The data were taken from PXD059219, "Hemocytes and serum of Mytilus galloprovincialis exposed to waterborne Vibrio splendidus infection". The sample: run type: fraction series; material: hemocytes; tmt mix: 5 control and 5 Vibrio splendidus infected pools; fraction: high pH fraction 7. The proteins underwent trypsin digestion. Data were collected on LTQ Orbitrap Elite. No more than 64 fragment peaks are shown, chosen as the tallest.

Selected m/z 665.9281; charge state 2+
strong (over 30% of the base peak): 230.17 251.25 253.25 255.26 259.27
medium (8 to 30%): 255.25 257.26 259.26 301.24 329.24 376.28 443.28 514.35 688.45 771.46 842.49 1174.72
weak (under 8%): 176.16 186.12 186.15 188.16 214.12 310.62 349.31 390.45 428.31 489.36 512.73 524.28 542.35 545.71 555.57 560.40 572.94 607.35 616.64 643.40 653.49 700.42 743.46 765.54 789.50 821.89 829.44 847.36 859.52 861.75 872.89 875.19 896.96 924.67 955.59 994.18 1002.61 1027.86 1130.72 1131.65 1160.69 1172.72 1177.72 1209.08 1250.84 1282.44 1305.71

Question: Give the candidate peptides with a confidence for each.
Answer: (tmt)-VNVTGAALK(tmt)
Confidence: very strong, 99%

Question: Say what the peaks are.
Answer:
- 230.17: cleaved tag
- 301.24: a1
- 329.24: b1
- 376.28: y1
- 443.28: b2
- 489.36: y2
- 514.35: a3
- 542.35: b3
- 560.40: y3
- 643.40: b4
- 688.45: y5
- 700.42: b5
- 743.46: a6
- 771.46: b6
- 789.50: y6
- 842.49: b7
- 1002.61: y8

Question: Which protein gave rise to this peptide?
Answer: Fascin (MGAL_10B027908, A0A8B6FU64), residues 36 to 44 (shared; other genes: 1).